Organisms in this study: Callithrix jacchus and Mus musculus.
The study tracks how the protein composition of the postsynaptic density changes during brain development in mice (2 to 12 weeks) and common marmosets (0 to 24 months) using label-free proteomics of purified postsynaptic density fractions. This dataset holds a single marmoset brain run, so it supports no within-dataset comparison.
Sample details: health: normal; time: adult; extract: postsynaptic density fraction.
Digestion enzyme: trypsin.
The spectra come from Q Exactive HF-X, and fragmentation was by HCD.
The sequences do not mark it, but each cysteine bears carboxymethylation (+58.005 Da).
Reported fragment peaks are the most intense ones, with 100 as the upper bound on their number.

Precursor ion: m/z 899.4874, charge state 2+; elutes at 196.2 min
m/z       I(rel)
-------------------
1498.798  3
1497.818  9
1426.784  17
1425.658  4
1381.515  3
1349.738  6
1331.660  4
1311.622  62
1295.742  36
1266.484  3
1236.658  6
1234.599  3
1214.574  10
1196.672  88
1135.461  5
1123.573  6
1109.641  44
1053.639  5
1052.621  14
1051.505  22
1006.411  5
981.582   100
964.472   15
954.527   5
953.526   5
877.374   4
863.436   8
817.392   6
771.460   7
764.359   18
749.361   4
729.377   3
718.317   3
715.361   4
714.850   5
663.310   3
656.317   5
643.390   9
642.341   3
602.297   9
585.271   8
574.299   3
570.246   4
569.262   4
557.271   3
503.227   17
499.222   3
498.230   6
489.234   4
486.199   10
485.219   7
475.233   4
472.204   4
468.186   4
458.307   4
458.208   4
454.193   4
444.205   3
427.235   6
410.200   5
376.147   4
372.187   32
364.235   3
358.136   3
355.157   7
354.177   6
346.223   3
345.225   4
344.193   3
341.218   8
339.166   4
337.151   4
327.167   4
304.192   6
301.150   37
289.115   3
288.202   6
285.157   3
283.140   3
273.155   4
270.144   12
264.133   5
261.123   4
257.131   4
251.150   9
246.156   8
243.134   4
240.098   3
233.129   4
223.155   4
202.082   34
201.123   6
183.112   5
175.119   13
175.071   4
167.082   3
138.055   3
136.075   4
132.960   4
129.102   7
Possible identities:
1) SNVAMVSGAPIQGQLVAR 0.99
Mods: none | Molecular formula: C76H132N24O24S | Intensity explained: 57% | Bonds covered: 13 of 17 | Taxon: Callithrix jacchus | Observed mass: 1796.960 Da | Order taken from the database: S1-N2, P10-Q12, G13-Q14
Annotation: 175.119 -> y1+ | 246.156 -> y2+ | 345.225 -> y3+ | 458.307 -> y4+ | 643.390 -> y6+ | 981.582 -> y9+ | 1052.621 -> y10+ | 1109.641 -> y11+ | 1196.672 -> y12+ | 1295.742 -> y13+ | 1426.784 -> y14+ | 1497.818 -> y15+ | 202.082 -> b2+ | 301.150 -> b3+ | 372.187 -> b4+ | 503.227 -> b5+ | 602.297 -> b6+ | 817.392 -> b9+ | 283.140 -> b3-H2O+ | 354.177 -> b4-H2O+ | 355.157 -> b4-NH3+ | 485.219 -> b5-H2O+ | 486.199 -> b5-NH3+ | 585.271 -> b6-NH3+ | 273.155 -> a3+ | 344.193 -> a4+ | 475.233 -> a5+ | 574.299 -> a6+ | 285.157 -> internal NVA | 341.218 -> internal QLV